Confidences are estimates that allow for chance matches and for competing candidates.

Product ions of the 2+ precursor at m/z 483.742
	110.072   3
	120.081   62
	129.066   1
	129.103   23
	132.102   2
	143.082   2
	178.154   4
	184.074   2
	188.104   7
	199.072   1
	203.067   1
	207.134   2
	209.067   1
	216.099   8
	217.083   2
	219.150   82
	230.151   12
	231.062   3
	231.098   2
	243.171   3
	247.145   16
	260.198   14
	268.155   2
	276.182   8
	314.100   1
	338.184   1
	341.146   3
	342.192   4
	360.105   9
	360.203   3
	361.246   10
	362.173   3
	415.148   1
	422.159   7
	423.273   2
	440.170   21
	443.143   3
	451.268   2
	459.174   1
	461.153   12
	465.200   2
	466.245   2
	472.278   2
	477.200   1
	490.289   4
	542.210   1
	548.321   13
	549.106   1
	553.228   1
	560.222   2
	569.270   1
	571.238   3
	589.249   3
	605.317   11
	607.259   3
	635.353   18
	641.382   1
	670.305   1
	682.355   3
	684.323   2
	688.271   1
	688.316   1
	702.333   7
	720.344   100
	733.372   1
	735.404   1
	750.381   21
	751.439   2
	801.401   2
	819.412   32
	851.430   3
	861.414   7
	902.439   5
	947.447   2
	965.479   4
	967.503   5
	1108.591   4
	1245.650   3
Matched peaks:
- 132.102: y1
- 260.198: y2
- 361.246: y3
- 490.289: y4
- 605.317: y5
- 720.344: y6
- 819.412: y7
- 247.145: b2
- 362.173: b3
- 477.200: b4
- 243.171: y2-NH3
- 472.278: y4-H2O
- 702.333: y6-H2O
- 801.401: y7-H2O
- 219.150: a2
- 203.067: internal DD-CO
- 230.151: internal TK
- 231.062: internal DD
- 231.098: internal ET
- 360.105: internal DDE
- 459.174: internal VDDE
- 461.153: internal DDET
- 120.081: imm(F)
Proposed sequence: FVDDETKL (0.99)
Mods: none; Chemical formula: C43H67N9O16; Monoisotopic mass: 965.4706 Da; Matched intensity: 63%; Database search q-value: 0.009; Order taken from the database: none
Another precursor seems to contribute: NTDSPLRY, 2+, precursor 483.24. Ions: b2 216.099, y2 338.184, y3 451.268, y4 548.321, y5 635.353, y6 750.381, y7 851.430

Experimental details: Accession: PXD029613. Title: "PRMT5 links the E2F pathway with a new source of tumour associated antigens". Sampled organism(s): Homo sapiens. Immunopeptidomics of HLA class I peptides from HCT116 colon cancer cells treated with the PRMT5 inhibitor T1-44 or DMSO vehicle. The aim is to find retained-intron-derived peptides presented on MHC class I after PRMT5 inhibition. Recorded for this sample: strain: HCT116; material: colon cancer cells. No protease was used to prepare these peptides. These spectra were measured on Orbitrap Fusion Lumos.